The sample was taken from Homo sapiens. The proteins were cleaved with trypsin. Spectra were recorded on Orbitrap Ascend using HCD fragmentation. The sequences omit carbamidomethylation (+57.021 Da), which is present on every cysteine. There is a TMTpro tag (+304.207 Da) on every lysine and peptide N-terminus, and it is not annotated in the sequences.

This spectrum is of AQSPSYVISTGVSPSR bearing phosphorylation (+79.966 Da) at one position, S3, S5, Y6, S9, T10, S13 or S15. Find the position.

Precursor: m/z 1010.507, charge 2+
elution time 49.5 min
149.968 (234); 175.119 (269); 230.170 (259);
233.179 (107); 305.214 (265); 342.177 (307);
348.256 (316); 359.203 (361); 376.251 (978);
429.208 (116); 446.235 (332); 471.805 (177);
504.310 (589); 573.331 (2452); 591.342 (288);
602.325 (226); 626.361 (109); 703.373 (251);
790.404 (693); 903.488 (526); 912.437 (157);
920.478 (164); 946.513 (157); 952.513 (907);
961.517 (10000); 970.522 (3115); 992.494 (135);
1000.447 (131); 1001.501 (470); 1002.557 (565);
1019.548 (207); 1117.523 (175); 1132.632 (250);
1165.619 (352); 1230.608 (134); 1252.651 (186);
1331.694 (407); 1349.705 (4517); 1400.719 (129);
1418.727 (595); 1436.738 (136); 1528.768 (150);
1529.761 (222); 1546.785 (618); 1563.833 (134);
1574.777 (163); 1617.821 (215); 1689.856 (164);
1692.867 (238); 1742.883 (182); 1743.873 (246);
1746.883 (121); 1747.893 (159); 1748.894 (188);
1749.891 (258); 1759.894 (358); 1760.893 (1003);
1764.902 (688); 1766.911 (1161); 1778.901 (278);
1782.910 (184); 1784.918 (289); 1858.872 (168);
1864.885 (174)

Modification at S3 explains y12 at 1252.651 and y13 at 1349.705; modification at S5 does not. What is seen for y11 at 1165.619, y12 at 1252.651 and y13 at 1349.705 fits S3 and does not fit Y6. It is S3, and not S9, that fits y8 at 790.404, y10 at 1002.557 and y13 at 1349.705. Modified at S3: AQS[Phospho]PSYVISTGVSPSR.

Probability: 0.99
What each peak is:
175.12,y1
305.21,tag ion
342.18,y3-NH3
348.26,a1
359.20,y3
376.25,b1
429.21,y4-NH3
446.24,y4
504.31,b2
573.33,b3-H3PO4
602.33,y6
703.37,y7
790.40,y8
903.49,y9
920.48,b6-H3PO4
961.52,precursor-H3PO4^2+
1000.45,b6-H2O
1001.50,precursor-H2O^2+
1002.56,y10
1019.55,b7-H3PO4
1117.52,b7
1132.63,b8-H3PO4
1165.62,y11
1230.61,b8
1252.65,y12
1331.69,y13-H2O
1349.71,y13
1418.73,y14-H3PO4
1546.79,y15-H3PO4
1563.83,b13-H3PO4
1574.78,b12